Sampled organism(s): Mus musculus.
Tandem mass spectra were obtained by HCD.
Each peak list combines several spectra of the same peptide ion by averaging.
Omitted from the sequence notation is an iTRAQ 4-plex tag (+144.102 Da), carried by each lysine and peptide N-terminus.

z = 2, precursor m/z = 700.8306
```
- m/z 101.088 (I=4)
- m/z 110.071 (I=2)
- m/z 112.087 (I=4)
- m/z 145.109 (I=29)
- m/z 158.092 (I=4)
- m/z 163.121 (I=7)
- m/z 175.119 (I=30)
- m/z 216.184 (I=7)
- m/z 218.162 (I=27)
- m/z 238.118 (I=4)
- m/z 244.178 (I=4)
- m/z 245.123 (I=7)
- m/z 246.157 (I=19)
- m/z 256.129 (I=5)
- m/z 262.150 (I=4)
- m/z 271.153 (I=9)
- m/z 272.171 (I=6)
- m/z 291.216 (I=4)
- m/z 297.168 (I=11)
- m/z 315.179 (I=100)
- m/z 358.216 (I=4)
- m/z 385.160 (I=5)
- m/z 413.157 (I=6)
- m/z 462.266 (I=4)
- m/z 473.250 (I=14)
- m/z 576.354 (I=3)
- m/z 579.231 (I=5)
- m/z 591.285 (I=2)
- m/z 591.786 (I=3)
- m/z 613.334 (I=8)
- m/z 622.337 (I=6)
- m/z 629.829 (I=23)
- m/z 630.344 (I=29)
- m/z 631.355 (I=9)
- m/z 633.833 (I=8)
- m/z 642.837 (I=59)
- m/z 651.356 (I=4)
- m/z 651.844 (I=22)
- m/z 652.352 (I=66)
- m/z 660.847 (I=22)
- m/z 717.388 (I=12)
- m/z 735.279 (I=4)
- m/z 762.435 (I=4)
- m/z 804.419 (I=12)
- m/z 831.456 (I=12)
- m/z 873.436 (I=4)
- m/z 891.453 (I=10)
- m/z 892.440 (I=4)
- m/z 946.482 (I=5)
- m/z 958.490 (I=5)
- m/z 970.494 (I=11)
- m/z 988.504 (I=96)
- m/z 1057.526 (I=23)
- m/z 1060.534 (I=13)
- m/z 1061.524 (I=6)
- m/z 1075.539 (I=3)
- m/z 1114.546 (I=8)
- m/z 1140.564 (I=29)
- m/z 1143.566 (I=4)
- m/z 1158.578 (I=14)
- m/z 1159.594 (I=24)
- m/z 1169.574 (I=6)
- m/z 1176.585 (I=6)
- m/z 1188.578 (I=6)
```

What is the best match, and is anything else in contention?
TS[Phospho]PSSSPASLSR (firm)

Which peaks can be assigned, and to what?
- 112.087: imm. R-NH3
- 145.109: tag ion
- 158.092: y1-NH3+
- 175.119: y1+
- 218.162: a1+
- 238.118: int(SPA-H2O)
- 245.123: y2-NH3+
- 246.157: b1+
- 256.129: int(SPA)
- 262.150: y2+
- 315.179: b2-H3PO4+
- 385.160: a2+
- 413.157: b2+
- 462.266: y4+
- 579.231: b4-H2O+
- 613.334: y6-NH3+
- 651.844: prec-H3PO4++
- 717.388: y7+
- 804.419: y8+
- 873.436: y9-H2O+
- 891.453: y9+
- 970.494: y10-H2O+
- 988.504: y10+
- 1057.526: y11-H3PO4+

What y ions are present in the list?
y1, y2, y4, y7, y8, y9 and y10.